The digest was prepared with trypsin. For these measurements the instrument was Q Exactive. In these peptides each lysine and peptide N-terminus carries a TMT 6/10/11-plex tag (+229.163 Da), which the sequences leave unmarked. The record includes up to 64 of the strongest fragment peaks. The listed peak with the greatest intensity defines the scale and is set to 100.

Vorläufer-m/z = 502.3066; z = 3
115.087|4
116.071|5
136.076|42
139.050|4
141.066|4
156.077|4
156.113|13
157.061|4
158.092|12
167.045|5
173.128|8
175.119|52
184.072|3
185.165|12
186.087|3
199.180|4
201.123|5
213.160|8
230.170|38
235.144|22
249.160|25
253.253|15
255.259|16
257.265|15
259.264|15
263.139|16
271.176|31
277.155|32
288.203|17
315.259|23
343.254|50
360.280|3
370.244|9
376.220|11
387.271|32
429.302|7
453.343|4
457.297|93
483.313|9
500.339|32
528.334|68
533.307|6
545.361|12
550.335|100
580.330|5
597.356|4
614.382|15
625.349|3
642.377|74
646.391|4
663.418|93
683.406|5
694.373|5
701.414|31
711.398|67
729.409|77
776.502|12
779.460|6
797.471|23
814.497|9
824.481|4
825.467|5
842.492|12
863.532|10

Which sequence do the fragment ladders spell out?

The uncharged mass of the precursor at m/z 502.3066 (3+) is 1503.898 Da.

Reading from the C-terminal end, the y series starts at water plus a proton (19.018):
y1 175.119: +156.101 = R
y2 288.203: +113.084 = L/I
y3 387.271: +99.068 = V
y4 550.335: +163.064 = Y
y5 663.418: +113.083 = L/I
y6 776.502: +113.084 = L/I
y7 863.532: +87.030 = S
Intact peptide (MH+) less the final y ion: 641.37 = a stretch of undetermined residues

With a proton (1.007) as the starting point, the b ladder from the N-terminus reads:
b1 343.254: +342.247 = L/I with the terminal +229.16
b2 457.297: +114.043 = N
b3 528.334: +71.037 = A
b4 642.377: +114.043 = N
b5 729.409: +87.032 = S
b6 842.492: +113.083 = L/I

The matching peptide is INANSLLYVIR; 1503.898 Da is its calculated mass. The masses do not tell L from I, so that choice is not read from the ladders.

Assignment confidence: 0.99
Matched peaks: imm. Y 136.08; y1-NH3 158.09; internal SL-CO 173.13; y1 175.12; internal VI-CO 185.17; internal NA 186.09; internal SL 201.12; internal VI 213.16; cleaved tag 230.17; internal YV-CO 235.14; internal LY-CO 249.16; internal YV 263.14; y2-NH3 271.18; internal LY 277.16; y2 288.20; a1 315.26; b1 343.25; y3-NH3 370.24; internal LYV 376.22; y3 387.27; a2 429.30; b2 457.30; a3 500.34; b3 528.33; y4-NH3 533.31; y4 550.34; a4 614.38; b4-NH3 625.35; b4 642.38; y5-NH3 646.39; y5 663.42; a5 701.41; b5-H2O 711.40; b5 729.41; y6 776.50; a6 814.50; b6-H2O 824.48; b6-NH3 825.47; b6 842.49; y7 863.53